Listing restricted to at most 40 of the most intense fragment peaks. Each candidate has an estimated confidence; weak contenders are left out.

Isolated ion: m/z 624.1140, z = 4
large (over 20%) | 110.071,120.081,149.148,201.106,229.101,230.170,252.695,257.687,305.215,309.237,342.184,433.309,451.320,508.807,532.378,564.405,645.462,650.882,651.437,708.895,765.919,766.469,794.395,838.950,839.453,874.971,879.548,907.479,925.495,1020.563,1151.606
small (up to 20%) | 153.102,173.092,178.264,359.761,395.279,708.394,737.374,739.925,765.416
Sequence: K[TMTpro]VITAFNDGLNHLDSLK[TMTpro], good, 95%
Mods: a TMTpro tag on K1 and a TMTpro tag on K17 | Error: +0.8 ppm | Explained intensity: 54% | Stretches of unproven order: K1-V2, T4-A5, G9-N11
Assignments: 451.320 is y1; 564.405 is y2; 651.437 is y3; 766.469 is y4; 879.548 is y5; 508.807 is y6^2+; 650.882 is y9^2+; 708.394 is y10^2+; 765.416 is y11^2+; 838.950 is y12^2+; 532.378 is b2; 645.462 is b3; 433.309 is y1-18; 257.687 is b2-18^2+; 173.092 is internal TA; 110.071 is Imm-H; 120.081 is Imm-F; 305.215 is tag ion; 708.895 is y10^2+ iso1; 765.919 is y11^2+ iso1; 839.453 is y12^2+ iso1

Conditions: Organism(s): Mus musculus. Recorded for this sample: material: heart. Protease: trypsin. Spectra were recorded on Orbitrap Fusion Lumos using HCD fragmentation.